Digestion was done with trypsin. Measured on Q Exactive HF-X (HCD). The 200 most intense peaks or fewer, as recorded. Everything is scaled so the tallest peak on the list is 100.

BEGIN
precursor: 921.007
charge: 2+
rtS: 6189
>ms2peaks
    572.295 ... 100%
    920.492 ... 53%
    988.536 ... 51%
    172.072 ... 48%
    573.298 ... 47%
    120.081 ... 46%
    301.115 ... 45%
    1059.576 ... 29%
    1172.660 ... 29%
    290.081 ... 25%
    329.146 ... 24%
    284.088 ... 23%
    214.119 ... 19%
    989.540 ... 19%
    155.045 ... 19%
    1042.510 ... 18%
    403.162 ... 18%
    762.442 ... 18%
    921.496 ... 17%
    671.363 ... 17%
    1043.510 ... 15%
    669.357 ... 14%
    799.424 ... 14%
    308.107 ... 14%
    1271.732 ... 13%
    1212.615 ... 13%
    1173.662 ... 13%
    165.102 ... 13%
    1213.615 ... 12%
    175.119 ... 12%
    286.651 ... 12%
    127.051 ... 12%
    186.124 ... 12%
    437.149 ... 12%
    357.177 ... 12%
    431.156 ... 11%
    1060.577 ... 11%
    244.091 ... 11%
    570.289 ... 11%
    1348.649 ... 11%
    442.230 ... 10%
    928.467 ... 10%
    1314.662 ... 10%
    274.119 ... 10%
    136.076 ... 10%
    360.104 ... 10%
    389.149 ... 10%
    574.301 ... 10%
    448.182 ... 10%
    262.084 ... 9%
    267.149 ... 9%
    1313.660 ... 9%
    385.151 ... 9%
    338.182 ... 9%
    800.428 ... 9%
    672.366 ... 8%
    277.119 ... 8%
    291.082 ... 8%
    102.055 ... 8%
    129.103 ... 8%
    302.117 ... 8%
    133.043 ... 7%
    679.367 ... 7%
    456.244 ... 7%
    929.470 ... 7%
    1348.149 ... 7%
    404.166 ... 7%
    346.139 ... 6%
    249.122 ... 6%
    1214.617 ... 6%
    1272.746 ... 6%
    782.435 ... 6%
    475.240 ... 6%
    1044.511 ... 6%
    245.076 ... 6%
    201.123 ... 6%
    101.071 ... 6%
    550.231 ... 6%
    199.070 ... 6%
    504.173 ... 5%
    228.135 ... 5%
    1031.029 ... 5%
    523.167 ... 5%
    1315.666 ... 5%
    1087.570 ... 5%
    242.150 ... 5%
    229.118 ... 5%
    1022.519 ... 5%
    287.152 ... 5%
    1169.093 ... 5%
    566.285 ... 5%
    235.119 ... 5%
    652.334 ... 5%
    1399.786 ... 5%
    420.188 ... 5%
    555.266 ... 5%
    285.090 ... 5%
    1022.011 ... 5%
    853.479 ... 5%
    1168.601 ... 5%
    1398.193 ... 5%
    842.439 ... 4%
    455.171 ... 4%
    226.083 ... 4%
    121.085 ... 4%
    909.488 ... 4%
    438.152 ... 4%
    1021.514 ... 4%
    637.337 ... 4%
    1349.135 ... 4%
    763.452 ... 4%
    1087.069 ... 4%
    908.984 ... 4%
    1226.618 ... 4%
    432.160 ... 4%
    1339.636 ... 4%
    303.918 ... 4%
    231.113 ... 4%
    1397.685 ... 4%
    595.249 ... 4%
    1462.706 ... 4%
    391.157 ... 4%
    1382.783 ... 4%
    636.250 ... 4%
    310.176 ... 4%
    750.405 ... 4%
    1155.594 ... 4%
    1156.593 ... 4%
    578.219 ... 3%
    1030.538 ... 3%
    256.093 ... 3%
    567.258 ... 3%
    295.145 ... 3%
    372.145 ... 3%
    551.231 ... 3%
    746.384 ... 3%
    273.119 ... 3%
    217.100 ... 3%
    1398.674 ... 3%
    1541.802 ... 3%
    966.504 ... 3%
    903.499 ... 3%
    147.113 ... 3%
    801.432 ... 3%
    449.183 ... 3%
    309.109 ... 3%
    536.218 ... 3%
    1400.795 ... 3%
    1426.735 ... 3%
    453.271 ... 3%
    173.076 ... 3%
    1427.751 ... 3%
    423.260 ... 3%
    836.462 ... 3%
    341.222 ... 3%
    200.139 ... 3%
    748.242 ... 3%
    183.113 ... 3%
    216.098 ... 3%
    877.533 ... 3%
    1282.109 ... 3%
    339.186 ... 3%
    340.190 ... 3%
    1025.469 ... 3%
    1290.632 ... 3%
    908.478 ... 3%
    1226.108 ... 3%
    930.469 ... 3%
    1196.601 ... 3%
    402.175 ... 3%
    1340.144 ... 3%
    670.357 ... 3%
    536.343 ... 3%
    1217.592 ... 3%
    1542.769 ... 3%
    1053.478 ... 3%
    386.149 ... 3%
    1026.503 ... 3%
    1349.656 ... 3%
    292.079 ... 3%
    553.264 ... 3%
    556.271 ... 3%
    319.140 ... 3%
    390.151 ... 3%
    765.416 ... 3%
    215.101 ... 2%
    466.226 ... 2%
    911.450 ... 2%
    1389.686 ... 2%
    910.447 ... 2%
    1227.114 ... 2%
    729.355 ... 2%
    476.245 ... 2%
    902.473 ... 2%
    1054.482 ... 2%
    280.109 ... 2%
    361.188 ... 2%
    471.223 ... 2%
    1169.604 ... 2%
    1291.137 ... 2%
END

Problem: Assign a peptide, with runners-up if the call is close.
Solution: NVDLQVLAPEPELLYK
Probability: 99%

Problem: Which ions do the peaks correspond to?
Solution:
imm Q 101.071
imm E 102.055
y1-H2O 129.103
imm Y 136.076
y1 147.113
a2 186.124
b2 214.119
y2 310.176
b3 329.146
internal LQV 341.222
internal DLQ 357.177
y3 423.260
b4 442.230
internal PELL 453.271
internal VDLQ 456.244
y4 536.343
b5-NH3 553.264
internal PEPEL 566.285
b5 570.289
b6-NH3 652.334
b6 669.357
b6 iso1 670.357
internal PEPELL 679.367
y6 762.442
y6 iso1 763.452
b7-NH3 765.416
b7 782.435
b8 853.479
y8 988.536
y8 iso1 989.540
y9 1059.576
y9 iso1 1060.577
y10 1172.660
y10 iso1 1173.662
y11 1271.732
y11 iso1 1272.746
y12 1399.786
y12 iso1 1400.795

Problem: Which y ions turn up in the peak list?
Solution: y1, y2, y3, y4, y6, y8, y9, y10, y11 and y12.